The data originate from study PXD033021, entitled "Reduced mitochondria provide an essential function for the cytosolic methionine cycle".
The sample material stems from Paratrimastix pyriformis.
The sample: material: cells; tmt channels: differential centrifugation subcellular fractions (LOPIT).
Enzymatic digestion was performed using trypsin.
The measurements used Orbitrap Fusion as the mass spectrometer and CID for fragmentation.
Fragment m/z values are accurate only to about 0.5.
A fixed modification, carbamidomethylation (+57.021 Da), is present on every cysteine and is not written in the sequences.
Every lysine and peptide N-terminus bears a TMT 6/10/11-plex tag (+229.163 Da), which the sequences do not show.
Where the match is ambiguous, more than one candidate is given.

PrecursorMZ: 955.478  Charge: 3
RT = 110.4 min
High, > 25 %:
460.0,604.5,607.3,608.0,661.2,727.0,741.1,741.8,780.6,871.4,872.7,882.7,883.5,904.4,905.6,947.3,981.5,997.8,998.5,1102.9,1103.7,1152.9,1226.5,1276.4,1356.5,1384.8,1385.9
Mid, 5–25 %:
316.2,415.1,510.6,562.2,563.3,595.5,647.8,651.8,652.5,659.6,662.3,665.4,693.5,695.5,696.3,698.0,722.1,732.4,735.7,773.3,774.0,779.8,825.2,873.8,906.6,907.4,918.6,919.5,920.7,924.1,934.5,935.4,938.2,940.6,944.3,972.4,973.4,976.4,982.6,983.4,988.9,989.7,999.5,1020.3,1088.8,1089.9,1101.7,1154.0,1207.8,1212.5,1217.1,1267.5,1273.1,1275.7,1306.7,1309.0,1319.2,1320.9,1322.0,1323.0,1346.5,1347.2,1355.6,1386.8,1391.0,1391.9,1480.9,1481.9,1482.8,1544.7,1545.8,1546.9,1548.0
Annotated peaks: y2 (316.2), y3 (415.1), y4 (562.2), y7 (871.4), y8 (972.4), y9 (1101.7), y12 (1384.8), y13 (1544.7), y13^2+ (773.3), b4 (918.6), b4^2+ (460.0), b7 (1207.8), b7^2+ (604.5), b8 (1320.9), b9 (1480.9), b9^2+ (741.1), b11^2+ (825.2), b12^2+ (882.7), b13^2+ (947.3), b14^2+ (997.8), b16^2+ (1102.9), b20^2+ (1355.6), b10-18^2+ (780.6), y5 or b8^2+ (661.2), y4 M+1 (563.3), y8 M+1 (973.4), b8 M+1 (1322.0)
Match: SKEDTSTICPADETPIVFVCH
How sure: 99%
Modified residues: only the fixed ones
Elemental formula: C118[13C]8H200N28[15N]2O41S2
Monoisotopic mass: 2863.4138 Da
Share of listed intensity explained: 38%
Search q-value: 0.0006
Protein match: AB-hydrolase YheT (PAPYR_4699, A0ABQ8UM90)
Location: 108-128
Protein's organism: Paratrimastix pyriformis
Observed mass: 2863.412 Da
Order not shown by the fragments: S1-D4, T5-T7, P10-A11, P15-I16